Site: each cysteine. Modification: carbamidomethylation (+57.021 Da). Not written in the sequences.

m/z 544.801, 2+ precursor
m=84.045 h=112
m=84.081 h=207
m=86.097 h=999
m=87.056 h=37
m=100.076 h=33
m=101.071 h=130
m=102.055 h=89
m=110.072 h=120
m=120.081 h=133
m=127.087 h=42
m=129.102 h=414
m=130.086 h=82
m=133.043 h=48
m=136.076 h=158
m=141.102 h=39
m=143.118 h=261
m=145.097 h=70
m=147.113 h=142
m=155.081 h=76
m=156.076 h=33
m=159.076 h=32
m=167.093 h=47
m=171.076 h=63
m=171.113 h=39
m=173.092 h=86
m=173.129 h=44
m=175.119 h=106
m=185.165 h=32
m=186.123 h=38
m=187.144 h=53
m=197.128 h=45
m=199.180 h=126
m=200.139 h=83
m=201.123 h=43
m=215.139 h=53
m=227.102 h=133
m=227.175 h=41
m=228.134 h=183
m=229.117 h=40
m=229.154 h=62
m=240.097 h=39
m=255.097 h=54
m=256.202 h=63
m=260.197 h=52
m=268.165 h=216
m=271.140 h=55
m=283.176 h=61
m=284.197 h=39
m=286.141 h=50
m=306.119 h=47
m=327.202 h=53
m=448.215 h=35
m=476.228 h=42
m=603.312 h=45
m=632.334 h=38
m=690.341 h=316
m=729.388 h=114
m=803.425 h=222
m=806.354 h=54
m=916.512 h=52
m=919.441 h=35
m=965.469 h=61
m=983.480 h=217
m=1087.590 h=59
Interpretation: ATIISEQQAK (99%)
Modified residues: none
Elemental formula: C46H81N13O17
Intensity explained: 51%
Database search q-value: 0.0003
Measured neutral mass: 1087.587 Da
Order not shown by the fragments: A1-T2, E6-A9
Fragment annotation:
ion	m/z
immonium E-H2O	84.045
immonium K-NH3	84.081
immonium L/I	86.097
immonium Q	101.071
immonium E	102.055
y1-H2O	129.102
y1-NH3	130.086
a2	145.097
y1	147.113
b2-H2O	155.081
b2	173.092
y2-H2O	200.139
y2-NH3	201.123
b3-H2O	268.165
y5	603.312
y6	690.341
y7	803.425
y8	916.512

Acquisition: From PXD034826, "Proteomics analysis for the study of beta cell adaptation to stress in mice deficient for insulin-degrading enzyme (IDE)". The sample comes from Mus musculus. Recorded for this sample: strain: NOD; material: pancreatic islets. Digestion: trypsin. Acquired on timsTOF. Peaks come from MaxQuant's processed lists, in which most multiply charged fragments are given as 1+.